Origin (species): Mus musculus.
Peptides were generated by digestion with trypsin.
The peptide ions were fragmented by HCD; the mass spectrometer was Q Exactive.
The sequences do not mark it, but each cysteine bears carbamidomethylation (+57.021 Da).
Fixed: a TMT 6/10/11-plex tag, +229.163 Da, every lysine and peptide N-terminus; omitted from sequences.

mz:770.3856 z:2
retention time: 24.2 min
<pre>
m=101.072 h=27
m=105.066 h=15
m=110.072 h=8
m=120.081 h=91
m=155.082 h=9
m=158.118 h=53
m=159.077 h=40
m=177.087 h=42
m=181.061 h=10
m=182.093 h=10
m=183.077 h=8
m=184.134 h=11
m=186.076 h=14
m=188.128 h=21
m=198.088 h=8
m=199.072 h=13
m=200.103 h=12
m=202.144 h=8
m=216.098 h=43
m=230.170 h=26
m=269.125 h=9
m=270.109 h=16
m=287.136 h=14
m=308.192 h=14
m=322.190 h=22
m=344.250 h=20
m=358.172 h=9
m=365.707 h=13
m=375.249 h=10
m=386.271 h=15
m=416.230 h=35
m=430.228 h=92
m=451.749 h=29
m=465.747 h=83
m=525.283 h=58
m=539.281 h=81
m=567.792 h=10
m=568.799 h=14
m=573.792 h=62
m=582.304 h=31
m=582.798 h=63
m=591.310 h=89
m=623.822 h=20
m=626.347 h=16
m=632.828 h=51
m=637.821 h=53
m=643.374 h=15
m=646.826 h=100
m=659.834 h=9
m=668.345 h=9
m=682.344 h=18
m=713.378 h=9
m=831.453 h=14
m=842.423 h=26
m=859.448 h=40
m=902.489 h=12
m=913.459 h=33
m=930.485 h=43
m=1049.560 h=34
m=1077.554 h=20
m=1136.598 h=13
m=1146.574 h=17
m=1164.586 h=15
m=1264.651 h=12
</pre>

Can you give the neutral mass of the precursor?
1538.757 Da, obtained as 2 × (m/z − 1.00728).

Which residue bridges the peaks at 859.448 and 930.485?
The gap equals 71.037 and corresponds to alanine (A), which has a residue mass of 71.037.

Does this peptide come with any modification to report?
No, none to report.

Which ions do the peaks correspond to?
177.09: y2 +SA | 386.27: b1 +R | 643.37: b3 +QE | 859.45: b5 +SE | 930.49: b6 +A | 465.75: b6(2+) | 1077.55: b7 +F | 539.28: b7(2+) | 1164.59: b8 +S | 582.80: b8(2+) | 646.83: b9(2+) +Q | 682.34: b10(2+) +A | 159.08: y2-H2O | 358.17: y4-H2O | 626.35: b3-NH3 | 713.38: b4-NH3 | 842.42: b5-NH3 | 913.46: b6-NH3 | 1146.57: b8-H2O | 573.79: b8-H2O(2+) | 637.82: b9-H2O(2+) | 831.45: a5 | 902.49: a6 | 1049.56: a7 | 1136.60: a8 | 198.09: int SQ-H2O | 200.10: int QA | 216.10: int SQ | 269.13: int SQA-H2O | 287.14: int SQA | 101.07: immonium Q | 120.08: immonium F | 230.17: whole tag

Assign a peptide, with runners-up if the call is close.
RQESEAFSQASA
Confidence in the match: 0.99
Not ruled out: nothing close

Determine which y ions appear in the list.
y2.

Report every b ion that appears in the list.
b1, b3, b5, b6, b7, b8, b9 and b10.